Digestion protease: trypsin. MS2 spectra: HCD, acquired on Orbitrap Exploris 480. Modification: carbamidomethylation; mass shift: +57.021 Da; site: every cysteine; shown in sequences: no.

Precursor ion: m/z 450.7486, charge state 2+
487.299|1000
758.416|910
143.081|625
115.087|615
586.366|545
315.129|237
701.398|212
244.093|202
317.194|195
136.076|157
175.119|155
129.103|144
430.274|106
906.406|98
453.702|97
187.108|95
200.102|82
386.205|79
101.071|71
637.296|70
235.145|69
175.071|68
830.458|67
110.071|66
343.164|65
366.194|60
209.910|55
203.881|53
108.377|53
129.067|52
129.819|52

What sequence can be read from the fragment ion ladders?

Precursor neutral mass is 899.483 Da (m/z 450.7486, charge state 2+).

y ions read from the C-terminal end; the starting point is water plus a proton (19.018):
y1 175.119: +156.101 = R
y3 317.194: +142.075 = a mass that would fit A + A
y4 430.274: +113.080 = L/I
y5 487.299: +57.025 = G
y6 586.366: +99.067 = V
y7 701.398: +115.032 = D
y8 758.416: +57.018 = G
Last y -> MH+ (whole peptide): 142.07 = a mass that would fit A + A

b ladder from the N-terminus, baseline proton = 1.007:
b2 143.081: +142.074 = a mass that would fit A + A
b3 200.102: +57.021 = G
b4 315.129: +115.027 = D

Reading, N- to C-terminus: <142.074>GDVGL<142.075>R (unresolved stretches are given as masses). Read L as L or I.

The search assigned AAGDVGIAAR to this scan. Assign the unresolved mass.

AA weighs 142.074, for the gap of 142.074.
AA weighs 142.074, for the gap of 142.075.
Total: 899.482 Da calculated, 899.483 Da from the precursor.

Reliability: very strong
Fragment annotation:
ion	m/z
int(AG-CO)	101.071
a2	115.087
int(AG)	129.067
b2	143.081
y1	175.119
b3	200.102
int(AGD)	244.093
b4	315.129
y3	317.194
int(AGDV)	343.164
y4	430.274
y5	487.299
y6	586.366
y7	701.398
y8	758.416